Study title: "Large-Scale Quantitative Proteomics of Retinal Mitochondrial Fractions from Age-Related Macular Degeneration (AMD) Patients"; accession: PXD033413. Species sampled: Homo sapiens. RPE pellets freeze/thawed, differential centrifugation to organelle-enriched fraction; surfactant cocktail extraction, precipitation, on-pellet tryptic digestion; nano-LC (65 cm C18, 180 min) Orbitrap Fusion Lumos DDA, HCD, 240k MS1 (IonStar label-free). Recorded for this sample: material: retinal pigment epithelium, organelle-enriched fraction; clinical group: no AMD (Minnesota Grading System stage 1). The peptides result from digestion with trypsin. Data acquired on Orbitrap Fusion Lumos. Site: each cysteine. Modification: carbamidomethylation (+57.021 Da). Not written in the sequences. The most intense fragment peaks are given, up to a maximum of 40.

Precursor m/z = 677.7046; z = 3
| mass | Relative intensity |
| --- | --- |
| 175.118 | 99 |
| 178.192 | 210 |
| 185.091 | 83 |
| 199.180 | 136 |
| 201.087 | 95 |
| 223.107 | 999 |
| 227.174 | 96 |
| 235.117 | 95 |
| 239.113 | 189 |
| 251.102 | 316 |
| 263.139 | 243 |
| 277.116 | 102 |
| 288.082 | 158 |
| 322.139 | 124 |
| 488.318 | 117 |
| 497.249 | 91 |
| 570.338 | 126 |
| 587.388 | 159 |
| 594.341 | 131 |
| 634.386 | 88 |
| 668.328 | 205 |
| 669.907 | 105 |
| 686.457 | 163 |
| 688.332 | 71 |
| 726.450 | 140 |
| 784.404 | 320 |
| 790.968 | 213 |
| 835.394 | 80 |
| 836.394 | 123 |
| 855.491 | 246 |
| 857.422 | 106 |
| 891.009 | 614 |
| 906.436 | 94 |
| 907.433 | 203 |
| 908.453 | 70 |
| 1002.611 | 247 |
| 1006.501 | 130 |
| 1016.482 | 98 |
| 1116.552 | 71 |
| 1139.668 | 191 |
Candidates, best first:
1) SYAEELAKHGMKVVLISR - 99%
Modified residues: none | Formula: C90H151N25O26S | Calculated mass: 2030.0983 Da | Matched intensity: 62% | Bonds covered: 12 of 17 | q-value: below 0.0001 | Source protein: Very-long-chain 3-oxoacyl-CoA reductase (HSD17B12, Q53GQ0) | Protein's organism: Homo sapiens | Measured neutral mass: 2030.092 Da
Assigned peaks: 223.107 a(2), 891.009 y(16) 2+, 251.102 b(2), 1002.611 y(9), 855.491 y(15) 2+, 790.968 y(14) 2+, 1139.668 y(10), 686.457 y(6), 587.388 y(5), 726.450 y(13) 2+, 199.180 int. LI-CO, 594.341 y(16) 3+, 570.338 y(10) 2+, 322.139 b(3), 488.318 y(4), 669.907 y(12) 2+, 175.118 y(1), 227.174 int. LI, 201.087 int. AE, 634.386 y(11) 2+